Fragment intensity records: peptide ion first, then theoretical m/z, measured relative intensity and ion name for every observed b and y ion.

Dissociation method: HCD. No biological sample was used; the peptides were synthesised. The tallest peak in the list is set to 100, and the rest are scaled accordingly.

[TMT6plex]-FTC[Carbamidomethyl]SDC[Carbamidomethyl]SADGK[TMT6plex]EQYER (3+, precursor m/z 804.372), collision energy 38
175.12	40	y1
304.16	4	y2
377.24	22	b1
467.22	5	y3
478.29	12	b2
541.30	1	y6++
569.81	100	y7++
595.28	14	y4
627.32	4	y8++
638.32	10	b3
662.84	3	y9++
706.35	3	y10++
724.33	5	y5
725.35	7	b4
786.37	31	y11++
840.38	32	b5
843.88	3	y12++
844.39	5	b11++
887.40	4	y13++
908.92	6	b12++
967.41	5	y14++
972.95	6	b13++
1000.41	4	b6
1017.94	8	y15++
1054.48	1	b14++
1087.44	2	b7
1119.00	9	b15++
1138.61	8	y7
1158.48	2	b8
1253.63	2	y8
1273.50	13	b9
1411.70	1	y10

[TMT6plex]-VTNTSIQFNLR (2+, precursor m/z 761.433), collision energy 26
175.12	50	y1
329.24	100	b1
845.49	25	b6
973.55	25	b7
1092.58	25	y9
1193.63	100	y10

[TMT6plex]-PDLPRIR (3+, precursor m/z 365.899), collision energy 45
175.12	73	y1
222.66	1	y3++
271.18	35	y4++
288.20	23	y2
327.22	3	b1
327.72	15	y5++
442.25	100	b2
541.36	7	y4
555.33	3	b3
654.44	2	y5